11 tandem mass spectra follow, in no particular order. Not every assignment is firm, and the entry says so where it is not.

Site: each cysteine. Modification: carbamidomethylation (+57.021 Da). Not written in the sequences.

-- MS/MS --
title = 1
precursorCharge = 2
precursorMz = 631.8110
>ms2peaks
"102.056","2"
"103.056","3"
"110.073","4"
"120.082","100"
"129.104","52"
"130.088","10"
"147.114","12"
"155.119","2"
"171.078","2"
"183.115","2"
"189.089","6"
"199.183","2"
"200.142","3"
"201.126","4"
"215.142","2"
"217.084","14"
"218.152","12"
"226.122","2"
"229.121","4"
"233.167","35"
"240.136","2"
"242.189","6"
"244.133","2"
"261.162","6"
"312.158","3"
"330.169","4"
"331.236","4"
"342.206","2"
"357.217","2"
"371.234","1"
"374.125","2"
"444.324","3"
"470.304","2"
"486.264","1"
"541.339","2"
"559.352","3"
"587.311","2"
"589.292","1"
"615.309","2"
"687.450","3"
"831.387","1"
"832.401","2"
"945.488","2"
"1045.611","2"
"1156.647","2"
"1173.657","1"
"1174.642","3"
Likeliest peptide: unidentified

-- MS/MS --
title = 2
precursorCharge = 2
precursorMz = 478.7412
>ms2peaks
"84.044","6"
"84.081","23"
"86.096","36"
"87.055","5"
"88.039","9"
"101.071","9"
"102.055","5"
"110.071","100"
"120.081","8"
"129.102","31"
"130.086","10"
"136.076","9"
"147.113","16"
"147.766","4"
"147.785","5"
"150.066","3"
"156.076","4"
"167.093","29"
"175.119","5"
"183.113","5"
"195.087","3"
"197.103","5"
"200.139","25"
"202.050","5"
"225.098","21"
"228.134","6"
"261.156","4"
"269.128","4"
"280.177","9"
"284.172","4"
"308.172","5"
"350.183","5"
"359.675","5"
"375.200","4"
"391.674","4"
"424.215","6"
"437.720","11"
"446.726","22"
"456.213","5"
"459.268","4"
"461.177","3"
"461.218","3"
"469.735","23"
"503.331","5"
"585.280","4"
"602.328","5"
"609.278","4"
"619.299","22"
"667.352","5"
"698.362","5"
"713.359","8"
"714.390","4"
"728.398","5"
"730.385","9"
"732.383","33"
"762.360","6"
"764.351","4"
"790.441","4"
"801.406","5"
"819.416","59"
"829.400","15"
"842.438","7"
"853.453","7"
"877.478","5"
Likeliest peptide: no peptide assigned

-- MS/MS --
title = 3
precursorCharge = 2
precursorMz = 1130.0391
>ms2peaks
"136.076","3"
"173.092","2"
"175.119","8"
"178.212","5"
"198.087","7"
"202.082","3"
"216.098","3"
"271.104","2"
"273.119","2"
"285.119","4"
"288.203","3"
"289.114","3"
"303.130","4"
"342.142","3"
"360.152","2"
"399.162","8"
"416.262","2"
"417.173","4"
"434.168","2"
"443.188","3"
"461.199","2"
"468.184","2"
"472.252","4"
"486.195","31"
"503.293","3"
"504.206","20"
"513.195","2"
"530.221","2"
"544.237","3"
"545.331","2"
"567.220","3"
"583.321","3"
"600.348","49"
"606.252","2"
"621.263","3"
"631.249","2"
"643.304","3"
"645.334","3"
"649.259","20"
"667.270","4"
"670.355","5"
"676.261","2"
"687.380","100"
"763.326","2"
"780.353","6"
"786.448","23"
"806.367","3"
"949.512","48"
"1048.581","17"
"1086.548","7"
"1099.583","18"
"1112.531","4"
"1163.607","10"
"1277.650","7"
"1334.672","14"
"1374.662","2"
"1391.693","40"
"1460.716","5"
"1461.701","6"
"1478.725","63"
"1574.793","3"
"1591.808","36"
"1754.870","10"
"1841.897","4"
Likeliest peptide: unidentified

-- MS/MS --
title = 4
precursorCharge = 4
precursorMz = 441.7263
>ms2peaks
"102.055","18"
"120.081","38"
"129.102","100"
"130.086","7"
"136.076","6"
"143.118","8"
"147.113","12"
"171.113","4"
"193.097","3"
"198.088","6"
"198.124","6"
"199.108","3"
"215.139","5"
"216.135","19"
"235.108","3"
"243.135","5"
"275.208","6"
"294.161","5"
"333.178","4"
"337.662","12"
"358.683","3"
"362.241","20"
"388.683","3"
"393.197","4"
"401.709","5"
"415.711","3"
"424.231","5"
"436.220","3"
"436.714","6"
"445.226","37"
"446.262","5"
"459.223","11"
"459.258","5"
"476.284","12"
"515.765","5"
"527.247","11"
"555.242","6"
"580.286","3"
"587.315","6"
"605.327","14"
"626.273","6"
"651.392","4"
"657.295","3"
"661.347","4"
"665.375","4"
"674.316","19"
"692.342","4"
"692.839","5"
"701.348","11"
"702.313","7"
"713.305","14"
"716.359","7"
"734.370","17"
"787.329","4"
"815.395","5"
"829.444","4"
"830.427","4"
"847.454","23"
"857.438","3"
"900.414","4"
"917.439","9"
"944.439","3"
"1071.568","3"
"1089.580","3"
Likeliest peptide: not identified

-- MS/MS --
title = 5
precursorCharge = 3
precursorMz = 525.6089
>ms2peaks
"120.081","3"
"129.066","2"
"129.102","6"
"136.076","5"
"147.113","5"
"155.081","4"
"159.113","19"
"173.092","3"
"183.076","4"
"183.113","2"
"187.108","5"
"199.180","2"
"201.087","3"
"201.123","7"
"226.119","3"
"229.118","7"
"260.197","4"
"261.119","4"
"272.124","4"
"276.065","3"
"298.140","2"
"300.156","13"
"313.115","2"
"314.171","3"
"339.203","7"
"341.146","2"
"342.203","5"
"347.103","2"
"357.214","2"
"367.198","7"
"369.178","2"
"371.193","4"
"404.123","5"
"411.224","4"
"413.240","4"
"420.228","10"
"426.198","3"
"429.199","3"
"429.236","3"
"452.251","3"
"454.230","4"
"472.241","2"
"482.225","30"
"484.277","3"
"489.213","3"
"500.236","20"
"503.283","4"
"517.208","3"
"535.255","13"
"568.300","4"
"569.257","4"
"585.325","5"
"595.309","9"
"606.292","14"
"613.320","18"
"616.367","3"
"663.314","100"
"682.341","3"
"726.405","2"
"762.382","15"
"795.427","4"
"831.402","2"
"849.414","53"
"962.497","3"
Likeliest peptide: EAALDLISVGADCLK
Certainty: 99%
Monoisotopic mass: 1573.8022 Da
Error: +1.7 ppm
Identified fragments: {"y6+": 663.31, "y8+": 849.41, "b5-H2O+": 482.23, "b5+": 500.24, "internal-SV-CO": 159.11, "b6+": 613.32, "y7+": 762.38, "y5+": 606.29, "y4+": 535.26, "internal-ALD": 300.16, "y3+": 420.23, "b6-H2O+": 595.31, "b4-H2O+": 367.20, "internal-LD": 229.12, "internal-IS": 201.12, "y1-H2O+": 129.10, "internal-SV": 187.11, "a6+": 585.33, "y1+": 147.11, "internal-GADC": 404.12, "internal-LDL": 342.20, "y2+": 260.20, "b3+": 272.12, "internal-ALDL": 413.24, "b2-H2O+": 183.08, "b8-H2O+": 795.43, "internal-AALD": 371.19, "a2+": 173.09, "internal-DC": 276.07, "b2+": 201.09, "y9+": 962.50, "internal-DLIS": 429.24, "internal-IS-H2O": 183.11, "b7+": 726.41, "internal-ISVG": 357.21, "internal-GA": 129.07, "internal-ADC": 347.10, "y8-H2O+": 831.40, "a5+": 472.24}

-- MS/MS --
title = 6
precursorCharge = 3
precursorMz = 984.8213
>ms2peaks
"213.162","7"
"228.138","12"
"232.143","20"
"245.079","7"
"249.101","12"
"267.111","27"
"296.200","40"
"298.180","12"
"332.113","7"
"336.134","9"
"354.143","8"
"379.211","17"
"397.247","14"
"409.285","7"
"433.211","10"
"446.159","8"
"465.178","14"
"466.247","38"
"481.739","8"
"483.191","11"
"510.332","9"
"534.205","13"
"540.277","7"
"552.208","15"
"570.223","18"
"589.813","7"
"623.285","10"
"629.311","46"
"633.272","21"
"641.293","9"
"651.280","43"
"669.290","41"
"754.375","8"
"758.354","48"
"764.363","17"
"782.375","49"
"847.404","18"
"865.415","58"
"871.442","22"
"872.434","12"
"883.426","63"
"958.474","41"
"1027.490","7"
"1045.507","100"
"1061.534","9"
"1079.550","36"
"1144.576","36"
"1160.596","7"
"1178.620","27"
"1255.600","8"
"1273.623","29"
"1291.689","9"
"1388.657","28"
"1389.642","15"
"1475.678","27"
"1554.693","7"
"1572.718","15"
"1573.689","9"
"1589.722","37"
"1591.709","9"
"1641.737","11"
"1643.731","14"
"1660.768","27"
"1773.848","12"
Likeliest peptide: EHSESVITPVVIANSDEVSSIEYSFGR as its M+1 isotope
Certainty: 90%
Monoisotopic mass: 2950.4196 Da
Identified fragments: {"y9+": 1045.51, "b8+": 883.43, "b8-H2O+": 865.42, "b7+": 782.38, "y6+": 758.35, "y5+": 629.31, "b6-H2O+": 651.28, "y8+": 958.47, "b6+": 669.29, "internal-PVV": 296.20, "y4+": 466.25, "y14+": 1589.72, "y10+": 1144.58, "b10+": 1079.55, "y11+": 1273.62, "y12+": 1388.66, "y13+": 1475.68, "b2+": 267.11, "b11+": 1178.62, "y15+": 1660.77, "y7+": 871.44, "y2+": 232.14, "b5+": 570.22, "b7-H2O+": 764.36, "y3+": 379.21, "y12+ iso1": 1389.64, "b5-H2O+": 552.21, "internal-TPVV": 397.25, "b4-H2O+": 465.18, "y15-NH3+": 1643.73, "b2-H2O+": 249.10, "y16+": 1773.85, "internal-TPV": 298.18, "y7+ iso1": 872.43, "b4+": 483.19, "b8-H2O++": 433.21, "b3-H2O+": 336.13, "b10-H2O+": 1061.53, "a6+": 641.29, "y11-H2O+": 1255.60, "b3+": 354.14, "internal-NSDE": 446.16, "b9-H2O++": 481.74, "a7+": 754.38, "internal-PVVI": 409.29, "internal-VI": 213.16, "internal-SDE": 332.11, "internal-DE": 245.08, "b11++": 589.81, "b10++": 540.28, "y9-H2O+": 1027.49, "b11-H2O+": 1160.60}

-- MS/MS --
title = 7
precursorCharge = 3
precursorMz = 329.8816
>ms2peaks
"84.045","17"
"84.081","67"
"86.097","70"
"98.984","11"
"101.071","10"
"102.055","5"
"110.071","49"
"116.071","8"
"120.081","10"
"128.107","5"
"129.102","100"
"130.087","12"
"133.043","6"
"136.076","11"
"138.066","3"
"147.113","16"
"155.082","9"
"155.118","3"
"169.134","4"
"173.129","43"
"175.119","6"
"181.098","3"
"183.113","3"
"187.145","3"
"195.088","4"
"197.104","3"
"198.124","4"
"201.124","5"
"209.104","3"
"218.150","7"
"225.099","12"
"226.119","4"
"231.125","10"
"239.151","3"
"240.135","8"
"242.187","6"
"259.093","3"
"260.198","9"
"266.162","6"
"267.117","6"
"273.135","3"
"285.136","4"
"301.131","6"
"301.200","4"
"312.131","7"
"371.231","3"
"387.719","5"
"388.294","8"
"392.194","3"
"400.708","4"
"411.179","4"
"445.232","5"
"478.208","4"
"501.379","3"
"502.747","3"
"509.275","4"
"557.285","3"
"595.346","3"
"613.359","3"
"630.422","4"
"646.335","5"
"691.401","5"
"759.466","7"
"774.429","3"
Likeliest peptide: unknown

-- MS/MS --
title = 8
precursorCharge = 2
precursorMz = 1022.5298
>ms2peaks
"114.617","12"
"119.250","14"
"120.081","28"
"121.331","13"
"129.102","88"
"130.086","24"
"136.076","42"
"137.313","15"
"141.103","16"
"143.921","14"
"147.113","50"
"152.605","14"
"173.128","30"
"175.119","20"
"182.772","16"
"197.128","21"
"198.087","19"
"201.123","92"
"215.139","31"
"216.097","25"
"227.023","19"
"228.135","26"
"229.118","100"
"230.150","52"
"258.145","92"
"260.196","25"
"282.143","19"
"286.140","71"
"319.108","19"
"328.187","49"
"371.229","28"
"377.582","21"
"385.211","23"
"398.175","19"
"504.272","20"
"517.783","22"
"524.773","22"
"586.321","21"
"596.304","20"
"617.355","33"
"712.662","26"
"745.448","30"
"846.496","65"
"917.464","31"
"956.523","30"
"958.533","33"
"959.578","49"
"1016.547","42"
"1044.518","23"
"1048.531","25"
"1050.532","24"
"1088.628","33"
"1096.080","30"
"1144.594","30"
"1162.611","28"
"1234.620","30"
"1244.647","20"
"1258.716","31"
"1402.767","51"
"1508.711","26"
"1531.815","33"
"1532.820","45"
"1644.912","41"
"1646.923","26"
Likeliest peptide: no confident match

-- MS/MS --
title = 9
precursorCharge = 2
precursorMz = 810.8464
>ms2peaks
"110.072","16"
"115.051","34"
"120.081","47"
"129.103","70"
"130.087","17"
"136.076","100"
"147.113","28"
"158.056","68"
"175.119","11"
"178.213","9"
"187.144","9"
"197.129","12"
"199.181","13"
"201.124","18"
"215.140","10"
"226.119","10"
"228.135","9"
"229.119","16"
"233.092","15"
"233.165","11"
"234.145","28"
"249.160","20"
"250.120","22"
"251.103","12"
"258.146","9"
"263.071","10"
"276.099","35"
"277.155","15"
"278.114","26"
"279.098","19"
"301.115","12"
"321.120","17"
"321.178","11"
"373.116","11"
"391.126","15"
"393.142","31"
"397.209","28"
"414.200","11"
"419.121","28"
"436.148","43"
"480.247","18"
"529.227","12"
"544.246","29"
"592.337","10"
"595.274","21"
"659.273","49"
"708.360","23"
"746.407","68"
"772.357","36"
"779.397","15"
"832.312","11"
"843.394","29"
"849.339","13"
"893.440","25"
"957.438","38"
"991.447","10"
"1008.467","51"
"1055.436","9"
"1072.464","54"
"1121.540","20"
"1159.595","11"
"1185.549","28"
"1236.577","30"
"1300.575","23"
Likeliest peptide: [Acetyl]-N[Deamidated]YDLDNALDM[Oxidation]YSK
Certainty: 90%
Monoisotopic mass: 1619.6661 Da
Error: +7.5 ppm
Identified fragments: {"immonium Y": 136.08, "y1-H2O+": 129.10, "y9+": 1072.46, "y9-CH4SO+": 1008.47, "y5+": 659.27, "y8+": 957.44, "y6+": 772.36, "y11-CH4SO+": 1236.58, "y7+": 843.39, "y4+": 544.25, "y1+": 147.11, "y10+": 1185.55, "y3+": 397.21, "y2+": 234.15, "y8-CH4SO+": 893.44, "y11+": 1300.58, "y6-CH4SO+": 708.36, "y5-CH4SO+": 595.27, "y10-CH4SO+": 1121.54, "y4-CH4SO+": 480.25, "y1-NH3+": 130.09, "y7-CH4SO+": 779.40, "internal-DNA": 301.12, "internal-LDNA": 414.20, "y9-NH3+": 1055.44}

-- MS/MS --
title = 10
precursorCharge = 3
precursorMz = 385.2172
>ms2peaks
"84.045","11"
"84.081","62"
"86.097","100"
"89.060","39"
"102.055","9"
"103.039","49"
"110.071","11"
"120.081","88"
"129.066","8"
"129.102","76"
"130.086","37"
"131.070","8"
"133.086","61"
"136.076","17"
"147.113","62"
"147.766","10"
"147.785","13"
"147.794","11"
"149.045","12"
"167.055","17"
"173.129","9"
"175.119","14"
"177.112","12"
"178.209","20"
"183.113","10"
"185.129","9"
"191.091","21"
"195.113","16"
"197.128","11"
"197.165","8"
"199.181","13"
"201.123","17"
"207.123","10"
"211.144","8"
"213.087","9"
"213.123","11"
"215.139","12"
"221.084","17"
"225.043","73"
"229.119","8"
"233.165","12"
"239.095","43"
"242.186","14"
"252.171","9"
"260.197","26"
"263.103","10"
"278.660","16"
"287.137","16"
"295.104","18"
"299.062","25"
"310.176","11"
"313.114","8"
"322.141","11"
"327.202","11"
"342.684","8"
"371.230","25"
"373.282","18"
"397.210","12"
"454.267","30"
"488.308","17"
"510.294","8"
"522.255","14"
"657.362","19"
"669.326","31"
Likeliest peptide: KLEM[Oxidation]FDLLK as its M+1 isotope
Certainty: 99%
Monoisotopic mass: 1151.6260 Da
Identified fragments: {"immonium L/I": 86.10, "immonium F": 120.08, "y1-H2O+": 129.10, "immonium K-NH3": 84.08, "y1+": 147.11, "y1-NH3+": 130.09, "b4-CH4SO+": 454.27, "y2+": 260.20, "b3+": 371.23, "y3+": 373.28, "y4+": 488.31, "b2+": 242.19, "b3-H2O++": 177.11, "immonium E-H2O": 84.05, "immonium E": 102.06}

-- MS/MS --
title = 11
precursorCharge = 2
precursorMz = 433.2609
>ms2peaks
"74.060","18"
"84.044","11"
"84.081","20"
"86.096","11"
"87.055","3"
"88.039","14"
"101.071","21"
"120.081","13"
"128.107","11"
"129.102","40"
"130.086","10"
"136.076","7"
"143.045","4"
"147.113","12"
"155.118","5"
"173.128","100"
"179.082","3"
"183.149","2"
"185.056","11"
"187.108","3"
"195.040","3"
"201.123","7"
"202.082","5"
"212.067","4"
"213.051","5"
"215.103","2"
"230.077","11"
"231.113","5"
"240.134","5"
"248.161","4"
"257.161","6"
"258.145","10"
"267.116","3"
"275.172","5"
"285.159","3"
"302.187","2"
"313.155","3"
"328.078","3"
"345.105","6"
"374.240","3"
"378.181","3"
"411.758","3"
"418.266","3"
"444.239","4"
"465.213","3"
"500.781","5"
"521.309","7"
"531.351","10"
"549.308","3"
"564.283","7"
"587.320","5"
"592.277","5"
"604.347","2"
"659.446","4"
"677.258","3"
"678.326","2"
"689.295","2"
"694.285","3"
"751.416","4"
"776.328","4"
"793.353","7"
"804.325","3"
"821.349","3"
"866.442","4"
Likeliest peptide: unknown

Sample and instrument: Taxonomy: Borreliella burgdorferi. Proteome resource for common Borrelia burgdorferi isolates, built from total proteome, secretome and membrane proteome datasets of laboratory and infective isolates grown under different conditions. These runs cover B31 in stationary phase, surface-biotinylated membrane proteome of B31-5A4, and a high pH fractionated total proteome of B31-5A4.